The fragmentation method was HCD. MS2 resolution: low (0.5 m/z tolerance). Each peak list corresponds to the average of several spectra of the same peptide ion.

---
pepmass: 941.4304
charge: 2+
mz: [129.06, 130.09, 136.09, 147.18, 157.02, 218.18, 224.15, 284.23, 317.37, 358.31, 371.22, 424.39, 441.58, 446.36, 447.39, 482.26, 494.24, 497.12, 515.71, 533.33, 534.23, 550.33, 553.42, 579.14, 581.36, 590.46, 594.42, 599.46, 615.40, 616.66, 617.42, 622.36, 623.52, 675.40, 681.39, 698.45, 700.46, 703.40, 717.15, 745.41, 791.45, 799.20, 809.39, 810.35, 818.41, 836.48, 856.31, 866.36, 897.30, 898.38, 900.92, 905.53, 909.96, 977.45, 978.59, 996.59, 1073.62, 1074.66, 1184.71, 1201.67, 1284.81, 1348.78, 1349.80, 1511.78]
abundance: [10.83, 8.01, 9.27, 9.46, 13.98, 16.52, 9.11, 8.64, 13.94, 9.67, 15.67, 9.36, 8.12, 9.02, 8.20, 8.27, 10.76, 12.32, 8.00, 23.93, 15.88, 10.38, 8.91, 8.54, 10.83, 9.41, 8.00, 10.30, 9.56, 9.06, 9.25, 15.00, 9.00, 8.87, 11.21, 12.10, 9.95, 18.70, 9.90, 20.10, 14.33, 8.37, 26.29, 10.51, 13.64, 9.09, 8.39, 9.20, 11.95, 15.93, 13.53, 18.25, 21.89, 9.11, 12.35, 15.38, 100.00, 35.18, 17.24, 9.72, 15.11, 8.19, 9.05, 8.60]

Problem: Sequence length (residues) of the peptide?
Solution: It has 18 residues.

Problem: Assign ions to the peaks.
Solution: 147.18 = y1 +K | 218.18 = y2 +A | 317.37 = y3 +V | 446.36 = y4 +E | 533.33 = y5 +S | 703.40 = y7 +AV | 818.41 = y8 +D | 905.53 = y9 +S | 1073.62 = y11 +PA | 1201.67 = y12 +Q | 1348.78 = y13 +M[Oxidation] | 1511.78 = y14 +Y | 371.22 = b4 | 534.23 = b5 +Y | 681.39 = b6 +M[Oxidation] | 809.39 = b7 +Q | 977.45 = b9 +PA | 129.06 = y1-H2O | 615.40 = y6-NH3 | 224.15 = b3-H2O | 136.09 = imm. Y | 810.35 = b7 iso1 | 1074.66 = y11 iso1

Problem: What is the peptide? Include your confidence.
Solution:
* SPGEYM[Oxidation]QPASDAVSEVAK	99%

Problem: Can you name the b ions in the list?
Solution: b4, b5, b6, b7 and b9.

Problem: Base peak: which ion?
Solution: Assignment for m/z 1073.62: y11, i.e. the last 11 residues (PASDAVSEVAK), charge 1+.

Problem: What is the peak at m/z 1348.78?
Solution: That's y13 at m/z 1348.78, in other words the last 13 residues (MQPASDAVSEVAK), charge 1+.

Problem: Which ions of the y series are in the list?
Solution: y1, y2, y3, y4, y5, y7, y8, y9, y11, y12, y13 and y14.